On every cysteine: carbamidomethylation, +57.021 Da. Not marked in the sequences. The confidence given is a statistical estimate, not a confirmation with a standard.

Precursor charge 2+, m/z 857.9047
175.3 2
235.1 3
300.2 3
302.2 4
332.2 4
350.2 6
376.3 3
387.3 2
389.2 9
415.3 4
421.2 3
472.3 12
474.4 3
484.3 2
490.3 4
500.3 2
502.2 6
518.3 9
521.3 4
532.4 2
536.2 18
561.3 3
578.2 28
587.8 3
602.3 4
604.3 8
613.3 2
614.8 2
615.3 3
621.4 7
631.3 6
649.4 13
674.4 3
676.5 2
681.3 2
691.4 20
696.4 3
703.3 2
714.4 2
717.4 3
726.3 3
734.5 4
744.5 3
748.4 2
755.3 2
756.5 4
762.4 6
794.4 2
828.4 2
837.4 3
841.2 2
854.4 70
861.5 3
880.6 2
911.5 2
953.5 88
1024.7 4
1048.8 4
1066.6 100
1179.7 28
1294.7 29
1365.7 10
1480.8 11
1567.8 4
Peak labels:
175.3	y1
235.1	b2
332.2	b3-H2O
350.2	b3
421.2	b4
518.3	b5-H2O
521.3	y4
536.2	b5
561.3	y5-NH3
578.2	y5
621.4	a6
631.3	b6-H2O
649.4	b6
691.4	y6
734.5	a7
744.5	b7-H2O
762.4	b7
837.4	y7-NH3
854.4	y7
861.5	b8
953.5	y8
1024.7	b9
1066.6	y9
1179.7	y10
1294.7	y11
1365.7	y12
1480.8	y13
1567.8	y14
Sequence: FSDADIIVYIGCGER
Conf.: near certain, 99%
Runners-up: none
PTMs: only the fixed ones | Chemical formula: C75H115N19O25S | Calculated mass: 1713.8032 Da | Mass error: -4.9 ppm | Neutral mass: 1713.795 Da

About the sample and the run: Experimental condition: run type: fraction series; organism: Candidatus Nanohaloarchaeum antarcticus with Halorubrum lacusprofundi (enrichment co-culture); material: cells (whole cell protein extract); extract: SDS-PAGE gel slice, in-gel trypsin digest; fraction: gel slice 52-95 kDa. The protein sample was treated with trypsin for digestion. Measured on Orbitrap Fusion Lumos. MS2 resolution: low (0.5 m/z tolerance).